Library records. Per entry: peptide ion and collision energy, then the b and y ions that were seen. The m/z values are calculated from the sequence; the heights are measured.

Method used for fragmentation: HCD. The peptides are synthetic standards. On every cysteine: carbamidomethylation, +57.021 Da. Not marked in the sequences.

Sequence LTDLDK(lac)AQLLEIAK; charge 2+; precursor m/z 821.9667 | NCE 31
147.113=572 (y1)
215.139=477 (b2)
218.150=730 (y2)
330.166=1000 (b3)
331.234=363 (y3)
443.250=157 (b4)
460.277=370 (y4)
535.790=73 (b9 2+)
558.277=175 (b5)
573.361=295 (y5)
656.853=32 (b11 2+)
657.387=49 (y11 2+)
686.445=285 (y6)
713.395=37 (b12 2+)
758.393=133 (b6)
814.503=446 (y7)
885.540=934 (y8)
957.489=182 (b8)
1070.573=125 (b9)
1085.656=348 (y9)
1183.657=21 (b10)
1200.683=730 (y10)
1312.699=36 (b11)
1313.767=70 (y11)
1428.794=261 (y12)
1529.842=38 (y13)

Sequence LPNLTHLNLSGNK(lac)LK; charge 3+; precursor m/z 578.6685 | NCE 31
147.113=405 (y1)
211.144=241 (b2)
260.197=245 (y2)
287.682=4 (y4 2+)
325.187=271 (b3)
338.692=276 (b6 2+)
359.708=71 (y6 2+)
395.235=62 (b7 2+)
416.250=64 (y7 2+)
452.256=255 (b8 2+)
460.313=135 (y3)
473.272=13 (y8 2+)
529.814=51 (y9 2+)
539.319=35 (b5)
552.314=29 (b10 2+)
574.356=65 (y4)
598.343=429 (y10 2+)
631.377=684 (y5)
637.846=18 (b12 2+)
648.867=364 (y11 2+)
676.378=350 (b6)
705.409=214 (y12 2+)
718.409=1000 (y6)
737.904=38 (b13 2+)
762.431=649 (y13 2+)
810.957=888 (y14 2+)
831.493=323 (y7)
903.505=93 (b8)
945.536=626 (y8)
1016.589=23 (b9)
1058.620=360 (y9)
1195.679=196 (y10)
1274.685=3 (b12)
1296.727=44 (y11)
1474.801=18 (b13)

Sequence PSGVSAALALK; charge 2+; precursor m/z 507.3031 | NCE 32
147.113=1000 (y1)
185.092=207 (b2)
242.114=168 (b3)
260.197=183 (y2)
331.234=133 (y3)
341.182=254 (b4)
444.318=52 (y4)
515.355=78 (y5)
570.288=87 (b7)
586.392=58 (y6)
673.424=224 (y7)
683.372=52 (b8)
754.409=174 (b9)
829.514=301 (y9)
867.493=32 (b10)
916.546=422 (y10)

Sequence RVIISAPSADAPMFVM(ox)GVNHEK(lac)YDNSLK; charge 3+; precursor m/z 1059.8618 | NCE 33
147.113=350 (y1)
260.197=123 (y2)
461.272=205 (y4)
482.345=124 (b4)
505.785=145 (b10 2+)
541.304=132 (b11 2+)
589.830=247 (b12 2+)
640.414=581 (b6)
728.884=97 (b14 2+)
738.360=203 (y12 2+)
739.362=181 (y6)
939.478=150 (y7)
1010.563=938 (b10)
1048.993=146 (y17 2+)
1068.521=248 (y8)
1081.600=1000 (b11)
1084.511=115 (y18 2+)
1205.580=135 (y9)
1309.693=333 (b13)
1319.623=193 (y10)
1456.762=136 (b14)
1475.713=116 (y12)
1555.830=146 (b15)
1622.748=152 (y13)

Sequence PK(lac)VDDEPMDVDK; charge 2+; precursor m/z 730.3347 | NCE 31
147.113=413 (y1)
262.140=275 (y2)
298.176=1000 (b2)
361.208=270 (y3)
397.245=203 (b3)
476.235=144 (y4)
512.271=214 (b4)
607.276=34 (y5)
627.298=228 (b5)
657.282=28 (b11 2+)
704.328=367 (y6)
756.341=244 (b6)
833.371=77 (y7)
948.398=116 (y8)
984.434=12 (b8)
1063.425=317 (y9)
1099.461=69 (b9)
1162.493=386 (y10)
1313.557=6 (b11)
1362.609=96 (y11)

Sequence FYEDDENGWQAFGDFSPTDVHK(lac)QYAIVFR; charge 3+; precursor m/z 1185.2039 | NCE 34
175.119=953 (y1)
311.139=615 (b2)
322.187=424 (y2)
421.256=494 (y3)
534.340=322 (y4)
605.377=428 (y5)
617.341=271 (y9 2+)
768.440=390 (y6)
823.438=522 (y13 2+)
866.954=225 (y14 2+)
896.499=696 (y7)
1026.513=364 (y17 2+)
1096.615=994 (y8)
1135.566=321 (y19 2+)
1233.674=1000 (y9)
1332.742=408 (y10)
1447.769=334 (y11)
1645.870=749 (y13)

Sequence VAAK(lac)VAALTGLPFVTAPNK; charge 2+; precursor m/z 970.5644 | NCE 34
147.113=71 (y1)
171.113=312 (b2)
242.150=224 (b3)
261.156=88 (y2)
358.208=922 (y3)
429.246=370 (y4)
442.266=925 (b4)
530.293=511 (y5)
541.334=209 (b5)
612.372=196 (b6)
629.362=230 (y6)
629.364=230 (y12 2+)
656.387=37 (b13 2+)
683.409=191 (b7)
796.493=90 (b8)
873.483=1000 (y8)
897.540=37 (b9)
954.562=42 (b10)
986.567=140 (y9)
1043.588=485 (y10)
1144.636=688 (y11)
1257.720=366 (y12)
1328.757=364 (y13)
1399.794=578 (y14)
1498.863=230 (y15)

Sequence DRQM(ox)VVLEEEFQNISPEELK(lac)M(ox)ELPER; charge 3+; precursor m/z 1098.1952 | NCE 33
175.119=198 (y1)
272.135=31 (b2)
304.162=24 (y2)
373.187=30 (b6 2+)
401.214=1000 (y3)
494.250=74 (b8 2+)
514.298=269 (y4)
547.229=61 (b4)
558.771=75 (b9 2+)
643.341=136 (y5)
646.298=131 (b5)
696.827=35 (b11 2+)
729.861=143 (y11 2+)
745.366=375 (b6)
760.856=41 (b12 2+)
790.376=161 (y6)
817.878=55 (b13 2+)
858.450=314 (b7)
874.420=73 (b14 2+)
987.493=202 (b8)
990.492=173 (y7)
1103.577=100 (y8)
1116.535=164 (b9)
1232.619=69 (y9)
1245.578=403 (b10)
1361.662=73 (y10)
1392.646=158 (b11)
1458.714=462 (y11)
1520.705=62 (b12)
1545.746=360 (y12)
1634.748=43 (b13)
1658.831=47 (y13)
1747.832=35 (b14)
1772.874=43 (y14)
1834.864=45 (b15)

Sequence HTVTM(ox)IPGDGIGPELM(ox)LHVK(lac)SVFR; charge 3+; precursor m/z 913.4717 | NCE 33
175.119=625 (y1)
239.114=1000 (b2)
322.187=160 (y2)
338.182=266 (b3)
439.230=194 (b4)
472.769=345 (y7 2+)
508.288=353 (y4)
586.265=540 (b5)
602.829=130 (y9 2+)
659.371=187 (y10 2+)
699.349=963 (b6)
708.404=634 (y5)
772.419=240 (y12 2+)
800.929=359 (y13 2+)
807.472=582 (y6)
853.424=100 (b8)
885.982=235 (y15 2+)
944.531=995 (y7)
972.006=100 (y17 2+)
1020.533=798 (y18 2+)
1025.472=190 (b10)
1057.615=497 (y8)
1077.075=261 (y19 2+)
1138.556=168 (b11)
1195.578=203 (b12)
1204.651=139 (y9)
1543.830=166 (y12)
1600.852=324 (y13)